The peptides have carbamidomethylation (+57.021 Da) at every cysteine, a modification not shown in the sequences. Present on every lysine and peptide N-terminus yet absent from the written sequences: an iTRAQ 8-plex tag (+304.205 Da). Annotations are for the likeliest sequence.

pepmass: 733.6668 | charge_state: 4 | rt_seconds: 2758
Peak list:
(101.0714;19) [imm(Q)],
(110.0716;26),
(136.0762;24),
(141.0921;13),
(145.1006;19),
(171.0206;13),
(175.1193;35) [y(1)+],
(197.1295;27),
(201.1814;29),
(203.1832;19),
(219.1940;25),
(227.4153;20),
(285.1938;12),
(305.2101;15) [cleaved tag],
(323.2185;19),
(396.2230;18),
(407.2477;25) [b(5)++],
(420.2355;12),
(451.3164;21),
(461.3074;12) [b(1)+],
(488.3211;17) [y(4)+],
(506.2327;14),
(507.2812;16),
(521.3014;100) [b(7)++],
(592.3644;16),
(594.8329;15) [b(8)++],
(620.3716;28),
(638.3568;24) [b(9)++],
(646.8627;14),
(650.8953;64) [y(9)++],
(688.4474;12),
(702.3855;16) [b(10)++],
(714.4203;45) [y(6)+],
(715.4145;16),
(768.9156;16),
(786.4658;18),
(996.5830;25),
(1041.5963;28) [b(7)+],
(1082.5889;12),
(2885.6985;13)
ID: RPSAPIDFSQIDPGKPESILR 99%
Mods: only the fixed ones
Elemental formula: C117[13C]14H215N35[15N]2O38
Calculated monoisotopic mass: 2930.6439 Da
Error: -2.0 ppm
Bond coverage: 10 of 20
Precursor neutral mass: 2930.638 Da

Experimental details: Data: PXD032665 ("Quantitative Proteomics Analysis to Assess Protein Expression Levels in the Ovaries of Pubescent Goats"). Sample from Capra hircus. The sample: strain: Anhui white goat; material: ovary; itraq mix: prepubertal and pubertal ovaries. Proteolysis: trypsin. Data acquired on Q Exactive HF.